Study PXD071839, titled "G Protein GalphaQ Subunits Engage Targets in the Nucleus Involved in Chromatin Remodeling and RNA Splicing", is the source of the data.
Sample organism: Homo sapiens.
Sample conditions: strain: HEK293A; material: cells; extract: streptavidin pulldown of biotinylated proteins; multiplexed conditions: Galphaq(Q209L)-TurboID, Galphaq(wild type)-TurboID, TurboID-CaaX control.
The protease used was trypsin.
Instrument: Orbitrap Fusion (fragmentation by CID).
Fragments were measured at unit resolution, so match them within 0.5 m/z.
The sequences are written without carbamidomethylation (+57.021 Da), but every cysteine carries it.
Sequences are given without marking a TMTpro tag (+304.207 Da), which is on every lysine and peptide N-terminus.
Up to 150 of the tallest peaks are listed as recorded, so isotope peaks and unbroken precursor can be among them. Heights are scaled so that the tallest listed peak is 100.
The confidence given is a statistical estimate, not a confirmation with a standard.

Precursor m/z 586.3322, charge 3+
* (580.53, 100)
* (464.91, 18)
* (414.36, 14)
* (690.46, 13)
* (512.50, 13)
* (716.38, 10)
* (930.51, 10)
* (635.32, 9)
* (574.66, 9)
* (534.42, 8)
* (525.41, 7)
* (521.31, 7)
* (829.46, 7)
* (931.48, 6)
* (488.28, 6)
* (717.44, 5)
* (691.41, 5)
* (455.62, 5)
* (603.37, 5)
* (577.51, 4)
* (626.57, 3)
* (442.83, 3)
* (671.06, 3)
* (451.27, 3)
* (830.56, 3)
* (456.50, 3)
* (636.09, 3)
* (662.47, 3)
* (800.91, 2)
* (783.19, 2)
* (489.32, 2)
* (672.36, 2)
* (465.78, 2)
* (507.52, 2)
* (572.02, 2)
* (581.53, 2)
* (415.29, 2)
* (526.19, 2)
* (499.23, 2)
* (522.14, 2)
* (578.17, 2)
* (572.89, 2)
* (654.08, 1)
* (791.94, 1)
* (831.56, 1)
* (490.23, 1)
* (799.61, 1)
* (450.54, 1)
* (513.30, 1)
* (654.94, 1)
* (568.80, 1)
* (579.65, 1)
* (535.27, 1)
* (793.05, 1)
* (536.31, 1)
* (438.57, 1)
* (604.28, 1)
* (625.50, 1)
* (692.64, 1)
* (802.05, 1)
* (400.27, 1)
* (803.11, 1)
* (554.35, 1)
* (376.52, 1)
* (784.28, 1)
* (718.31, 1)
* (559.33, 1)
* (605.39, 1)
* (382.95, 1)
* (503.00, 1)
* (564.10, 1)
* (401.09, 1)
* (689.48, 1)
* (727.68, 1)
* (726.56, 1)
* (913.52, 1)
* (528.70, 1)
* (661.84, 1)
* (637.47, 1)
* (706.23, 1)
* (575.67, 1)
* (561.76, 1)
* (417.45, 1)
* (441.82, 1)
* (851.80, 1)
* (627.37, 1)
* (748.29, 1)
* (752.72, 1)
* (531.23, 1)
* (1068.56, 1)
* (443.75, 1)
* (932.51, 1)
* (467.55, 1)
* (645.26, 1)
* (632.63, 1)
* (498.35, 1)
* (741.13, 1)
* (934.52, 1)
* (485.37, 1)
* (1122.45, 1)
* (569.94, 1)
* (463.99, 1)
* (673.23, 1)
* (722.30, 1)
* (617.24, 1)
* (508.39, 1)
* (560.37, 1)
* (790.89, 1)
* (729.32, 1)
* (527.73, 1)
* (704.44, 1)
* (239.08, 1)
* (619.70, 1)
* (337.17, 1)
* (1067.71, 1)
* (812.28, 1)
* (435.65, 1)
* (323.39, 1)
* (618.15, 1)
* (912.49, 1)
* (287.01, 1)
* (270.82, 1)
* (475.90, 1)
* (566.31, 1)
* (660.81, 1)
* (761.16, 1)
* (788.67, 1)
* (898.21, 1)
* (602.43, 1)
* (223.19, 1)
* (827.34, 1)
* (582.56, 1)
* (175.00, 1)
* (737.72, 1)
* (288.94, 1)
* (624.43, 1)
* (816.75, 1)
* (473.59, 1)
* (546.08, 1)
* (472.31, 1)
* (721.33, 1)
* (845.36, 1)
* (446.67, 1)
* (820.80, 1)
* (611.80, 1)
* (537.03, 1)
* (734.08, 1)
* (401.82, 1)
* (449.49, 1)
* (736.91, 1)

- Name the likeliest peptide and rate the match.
  NASIHTLLDALER
Confidence in the match: 0.99

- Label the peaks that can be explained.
  488.28 y4 | 603.37 y5 | 716.38 y6 | 829.46 y7 | 930.51 y8 | 534.42 y9(2+) | 690.46 b4 | 414.36 b5(2+) | 464.91 b6(2+) | 521.31 b7(2+) | 635.32 b9(2+) | 671.06 b10(2+) | 525.41 y9-H2O(2+) | 672.36 b4-H2O | 512.50 b7-H2O(2+) | 580.53 precursor-H2O(3+) | 489.32 y4 M+1 | 604.28 y5 M+1 | 673.23 b4-H2O M+1 | 691.41 b4 M+1 | 717.44 y6 M+1 | 830.56 y7 M+1 | 931.48 y8 M+1

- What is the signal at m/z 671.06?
  That peak, m/z 671.06, is b10(2+): the first 10 residues (NASIHTLLDA), charge 2+.